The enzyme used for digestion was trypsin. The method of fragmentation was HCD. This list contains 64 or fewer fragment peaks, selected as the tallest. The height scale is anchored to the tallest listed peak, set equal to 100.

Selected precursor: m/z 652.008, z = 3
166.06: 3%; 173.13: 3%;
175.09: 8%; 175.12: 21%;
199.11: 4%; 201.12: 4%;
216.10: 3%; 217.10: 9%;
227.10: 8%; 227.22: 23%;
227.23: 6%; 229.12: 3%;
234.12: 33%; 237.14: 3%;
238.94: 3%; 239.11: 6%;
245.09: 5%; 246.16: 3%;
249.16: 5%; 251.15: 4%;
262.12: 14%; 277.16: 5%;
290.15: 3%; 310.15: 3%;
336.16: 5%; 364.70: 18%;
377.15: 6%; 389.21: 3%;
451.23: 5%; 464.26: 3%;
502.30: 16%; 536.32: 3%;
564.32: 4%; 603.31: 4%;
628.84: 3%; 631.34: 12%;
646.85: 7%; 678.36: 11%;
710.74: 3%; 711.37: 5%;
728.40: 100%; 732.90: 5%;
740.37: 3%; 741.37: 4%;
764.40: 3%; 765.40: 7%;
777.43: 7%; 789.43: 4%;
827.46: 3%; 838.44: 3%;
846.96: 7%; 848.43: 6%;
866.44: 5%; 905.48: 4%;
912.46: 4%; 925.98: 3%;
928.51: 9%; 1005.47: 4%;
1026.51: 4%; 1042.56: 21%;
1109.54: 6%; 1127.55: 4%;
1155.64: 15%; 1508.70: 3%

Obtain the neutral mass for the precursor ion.
Take the m/z, subtract 1.00728, multiply what remains by 3, and you get 1953.002 Da.

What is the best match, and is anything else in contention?
NFDLATHLNTVPELVDR [0.99]

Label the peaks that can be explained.
173.13 [TV-CO internal], 175.12 [y1], 199.11 [PE-CO internal], 201.12 [TV internal], 216.10 [NT internal], 227.10 [PE internal], 229.12 [DL internal], 234.12 [a2], 239.11 [TH internal], 245.09 [b2-NH3], 251.15 [HL internal], 262.12 [b2], 290.15 [y2], 310.15 [ATH internal], 364.70 [y6^2+], 377.15 [b3], 389.21 [y3], 502.30 [y4], 631.34 [y5], 646.85 [y11^2+], 711.37 [y6-NH3], 728.40 [y6], 732.90 [y13^2+], 827.46 [y7], 838.44 [y15-NH3^2+], 846.96 [y15^2+], 912.46 [b8], 928.51 [y8], 1026.51 [b9], 1042.56 [y9], 1109.54 [b10-H2O], 1127.55 [b10], 1155.64 [y10]

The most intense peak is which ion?
The annotation at m/z 728.40 is y6, which stands for the last 6 residues (PELVDR), charge 1+.